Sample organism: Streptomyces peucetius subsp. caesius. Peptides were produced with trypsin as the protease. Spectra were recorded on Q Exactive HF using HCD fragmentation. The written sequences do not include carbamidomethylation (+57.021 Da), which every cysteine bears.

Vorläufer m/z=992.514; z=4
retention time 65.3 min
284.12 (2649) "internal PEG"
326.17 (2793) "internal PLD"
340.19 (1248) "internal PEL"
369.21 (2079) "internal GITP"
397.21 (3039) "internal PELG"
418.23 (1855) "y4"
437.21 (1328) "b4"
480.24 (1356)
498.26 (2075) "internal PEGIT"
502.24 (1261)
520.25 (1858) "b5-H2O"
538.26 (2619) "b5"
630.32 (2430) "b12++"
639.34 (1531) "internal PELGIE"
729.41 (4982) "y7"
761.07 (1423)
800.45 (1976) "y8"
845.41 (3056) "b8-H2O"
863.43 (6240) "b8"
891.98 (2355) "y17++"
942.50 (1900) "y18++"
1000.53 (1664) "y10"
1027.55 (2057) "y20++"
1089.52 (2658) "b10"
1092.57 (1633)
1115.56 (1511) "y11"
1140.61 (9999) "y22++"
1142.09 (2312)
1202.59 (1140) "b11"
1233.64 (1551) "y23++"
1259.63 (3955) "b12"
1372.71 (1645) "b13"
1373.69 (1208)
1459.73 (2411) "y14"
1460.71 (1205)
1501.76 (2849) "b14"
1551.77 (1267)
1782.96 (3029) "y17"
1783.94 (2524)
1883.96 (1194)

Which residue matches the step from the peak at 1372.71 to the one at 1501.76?
The step is 129.05; glutamate (E) has residue mass 129.04 and matches it.

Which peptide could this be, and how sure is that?
  EHGITPLDPELGIEWPEGITPLLSEKDEAAPTLAEAK (confidence 0.99)

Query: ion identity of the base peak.
What appears at m/z 1140.61 is y22++, namely the last 22 residues (PEGITPLLSEKDEAAPTLAEAK), charge 2+.

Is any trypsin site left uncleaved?
Missed cleavages: 1; C-terminal to K26.

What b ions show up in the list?
b4, b5, b8, b10, b11, b12, b13 and b14.

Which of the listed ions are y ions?
y4, y7, y8, y10, y11, y14, y17, y18, y20, y22 and y23.